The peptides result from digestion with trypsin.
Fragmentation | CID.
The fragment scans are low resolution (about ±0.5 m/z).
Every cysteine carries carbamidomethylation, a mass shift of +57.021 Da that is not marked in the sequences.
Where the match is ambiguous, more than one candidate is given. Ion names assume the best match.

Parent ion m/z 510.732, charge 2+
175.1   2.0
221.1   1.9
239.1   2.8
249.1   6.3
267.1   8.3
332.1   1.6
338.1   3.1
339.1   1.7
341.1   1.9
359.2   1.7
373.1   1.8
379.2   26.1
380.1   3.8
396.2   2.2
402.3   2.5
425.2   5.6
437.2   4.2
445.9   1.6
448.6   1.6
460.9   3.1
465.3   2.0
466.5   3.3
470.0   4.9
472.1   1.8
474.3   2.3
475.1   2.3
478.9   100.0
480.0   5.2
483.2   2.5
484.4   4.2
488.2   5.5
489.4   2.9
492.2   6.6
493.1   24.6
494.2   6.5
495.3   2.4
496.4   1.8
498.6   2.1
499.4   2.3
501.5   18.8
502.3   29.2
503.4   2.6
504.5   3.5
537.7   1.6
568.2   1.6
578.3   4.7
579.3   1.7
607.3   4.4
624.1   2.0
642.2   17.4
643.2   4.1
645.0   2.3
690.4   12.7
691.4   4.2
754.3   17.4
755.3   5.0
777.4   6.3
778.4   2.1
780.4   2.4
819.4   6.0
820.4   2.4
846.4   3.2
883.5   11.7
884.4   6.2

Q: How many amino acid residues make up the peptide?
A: A total of 8 residues.

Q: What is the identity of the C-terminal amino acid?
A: That is arginine (R).

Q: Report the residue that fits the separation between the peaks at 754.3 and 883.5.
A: The spacing comes out at 129.2. That corresponds to glutamate (E), residue mass 129.0.

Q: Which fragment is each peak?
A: y3 379.2, precursor-H2O²⁺ 501.5, y6 754.3, b5 642.2, y7 883.5, b2 267.1, b2-H2O 249.1, y7 isotope 884.4, y6 isotope 755.3, y5 607.3, b5 isotope 643.2, y3 isotope 380.1, b7 846.4, a2 239.1, b3-H2O 396.2, y1 175.1

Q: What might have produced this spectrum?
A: HEM(ox)LDGFR, 99%

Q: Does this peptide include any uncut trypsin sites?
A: Zero missed sites.

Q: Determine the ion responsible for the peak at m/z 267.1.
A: The ion observed at m/z 267.1 is b2. It represents the first 2 residues (HE), charge 1+.

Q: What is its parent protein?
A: DNA protection during starvation protein (dps, P0ABT3), residues 63 to 70.